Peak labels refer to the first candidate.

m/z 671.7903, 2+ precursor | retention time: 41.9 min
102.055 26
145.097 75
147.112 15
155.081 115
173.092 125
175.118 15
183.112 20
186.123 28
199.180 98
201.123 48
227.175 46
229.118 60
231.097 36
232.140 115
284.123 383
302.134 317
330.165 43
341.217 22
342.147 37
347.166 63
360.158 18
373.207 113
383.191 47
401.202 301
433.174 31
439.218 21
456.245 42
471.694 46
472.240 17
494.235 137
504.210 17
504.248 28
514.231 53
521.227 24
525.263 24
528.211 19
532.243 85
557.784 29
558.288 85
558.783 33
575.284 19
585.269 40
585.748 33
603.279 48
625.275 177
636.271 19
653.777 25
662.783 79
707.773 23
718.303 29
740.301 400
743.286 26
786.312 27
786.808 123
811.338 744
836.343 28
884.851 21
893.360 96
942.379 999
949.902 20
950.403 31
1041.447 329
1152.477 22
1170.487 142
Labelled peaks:
102.055  Imm-E
145.097  a2+
155.081  b2-H2O+
173.092  b2+
175.118  y1+
201.123  internal EV-CO
229.118  internal EV
231.097  internal TE
232.140  y2+
284.123  b3-H2O+
302.134  b3+
330.165  internal TEV
342.147  internal EVM-H2O
347.166  y3+
360.158  internal EVM
373.207  a4+
383.191  b4-H2O+
401.202  b4+
471.694  y8++
494.235  y4+
504.248  a5+
514.231  b5-H2O+
521.227  y9++
532.243  b5+
575.284  a6+
585.269  b6-H2O+
585.748  y10++
603.279  b6+
625.275  y5+
636.271  y11++
662.783  precursor-H2O++
718.303  b7+
740.301  y6+
811.338  y7+
942.379  y8+
1041.447  y9+
1152.477  y10-H2O+
1170.487  y10+
Interpretation: ATEVMADMFDGR - 99%
Modifications: none; Molecular formula: C55H87N15O20S2; Precursor error: -2.4 ppm; Residues whose order the peaks leave open: none

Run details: MS/MS fragmentation: HCD. The peptides are synthetic standards.